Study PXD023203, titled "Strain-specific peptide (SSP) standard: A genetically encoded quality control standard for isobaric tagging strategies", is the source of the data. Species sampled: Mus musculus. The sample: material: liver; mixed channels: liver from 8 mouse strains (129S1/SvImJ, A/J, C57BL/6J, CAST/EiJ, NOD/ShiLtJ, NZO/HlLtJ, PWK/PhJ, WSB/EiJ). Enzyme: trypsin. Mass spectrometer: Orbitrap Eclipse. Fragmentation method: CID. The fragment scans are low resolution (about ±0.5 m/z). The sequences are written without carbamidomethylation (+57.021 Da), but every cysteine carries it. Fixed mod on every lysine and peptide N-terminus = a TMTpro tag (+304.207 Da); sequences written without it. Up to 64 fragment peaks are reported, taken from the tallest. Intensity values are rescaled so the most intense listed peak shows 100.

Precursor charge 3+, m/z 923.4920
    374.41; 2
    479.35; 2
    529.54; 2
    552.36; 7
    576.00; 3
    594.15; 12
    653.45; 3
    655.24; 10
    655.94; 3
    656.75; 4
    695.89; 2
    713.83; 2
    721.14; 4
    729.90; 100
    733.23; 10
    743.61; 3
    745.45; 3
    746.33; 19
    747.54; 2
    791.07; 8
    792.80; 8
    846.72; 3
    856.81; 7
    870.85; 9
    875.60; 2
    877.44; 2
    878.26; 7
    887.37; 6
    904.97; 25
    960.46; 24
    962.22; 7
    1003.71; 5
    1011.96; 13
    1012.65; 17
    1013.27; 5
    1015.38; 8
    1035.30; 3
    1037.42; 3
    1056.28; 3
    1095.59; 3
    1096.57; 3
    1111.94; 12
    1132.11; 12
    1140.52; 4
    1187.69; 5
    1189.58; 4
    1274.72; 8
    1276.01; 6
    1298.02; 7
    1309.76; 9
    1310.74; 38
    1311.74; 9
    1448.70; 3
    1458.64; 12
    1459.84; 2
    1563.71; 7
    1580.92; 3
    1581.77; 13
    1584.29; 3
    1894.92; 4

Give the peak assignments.
b(2) = 479.35 | y(2) = 552.36 | y(8)++ = 594.15 | b(4)-H2O = 655.24 | b(11)++ = 655.94 | y(11)++ = 729.90 | y(4) = 746.33 | y(5) = 875.60 | y(15)++ = 904.97 | b(7) = 960.46 | b(18)++ = 1011.96 | y(17)++ = 1013.27 | y(8) = 1187.69 | y(9) = 1274.72 | b(11) = 1310.74 | b(11) isotope = 1311.74 | y(11) = 1458.64 | y(11) isotope = 1459.84 | b(14)-H2O = 1563.71 | b(14) = 1581.77

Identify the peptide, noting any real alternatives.
* SSPPATDPGPVPSSPSQEPPTK (confidence 99%)

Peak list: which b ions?
b2, b7, b11, b14 and b18.

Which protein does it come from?
UBX domain-containing protein 1 (Ubxn1, Q922Y1), residues 187 to 208.

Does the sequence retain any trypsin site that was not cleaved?
It has none.